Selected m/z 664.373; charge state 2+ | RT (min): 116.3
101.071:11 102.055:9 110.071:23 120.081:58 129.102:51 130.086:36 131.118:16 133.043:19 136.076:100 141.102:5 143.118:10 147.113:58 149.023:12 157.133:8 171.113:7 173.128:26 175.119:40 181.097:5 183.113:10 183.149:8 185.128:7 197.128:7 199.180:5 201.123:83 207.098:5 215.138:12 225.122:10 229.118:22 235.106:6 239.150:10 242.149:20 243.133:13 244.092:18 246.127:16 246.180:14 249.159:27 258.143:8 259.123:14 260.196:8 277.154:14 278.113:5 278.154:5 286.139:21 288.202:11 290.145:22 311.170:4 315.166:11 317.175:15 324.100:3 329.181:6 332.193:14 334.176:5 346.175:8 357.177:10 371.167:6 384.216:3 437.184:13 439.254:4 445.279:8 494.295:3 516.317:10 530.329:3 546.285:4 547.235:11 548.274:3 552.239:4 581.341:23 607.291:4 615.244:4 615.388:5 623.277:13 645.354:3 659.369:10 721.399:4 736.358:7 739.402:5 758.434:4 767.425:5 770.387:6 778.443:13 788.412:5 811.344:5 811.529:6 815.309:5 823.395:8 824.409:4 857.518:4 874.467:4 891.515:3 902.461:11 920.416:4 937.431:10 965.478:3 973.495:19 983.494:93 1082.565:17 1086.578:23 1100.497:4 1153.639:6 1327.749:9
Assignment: VRLPDWTDVVK, secure, 99%
Chemical formula: C61H98N16O17; Bonds covered: 5 of 10; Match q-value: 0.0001; Precursor neutral mass: 1326.731 Da
Ions assigned: 129.102 y1-H2O | 130.086 y1-NH3 | 147.113 y1 | 239.150 b2-NH3 | 246.180 y2 | 384.216 b6(2+) | 581.341 b5 | 767.425 b6 | 965.478 b8-H2O | 983.494 b8 | 1082.565 b9
Further peaks fit a co-eluting peptide: DIYNSLAFDDR/2 at m/z 664.81, with 175.119 y1 | 229.118 b2 | 290.145 y2 | 552.239 y4 | 623.277 y5 | 736.358 y6 | 823.395 y7 | 937.431 y8 | 1100.497 y9

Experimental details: Sampled organism(s): Schistosoma mansoni. Sample details: material: male posterior third (back end); time: adult, 45 days after mouse infection; sex: male. Digested with trypsin.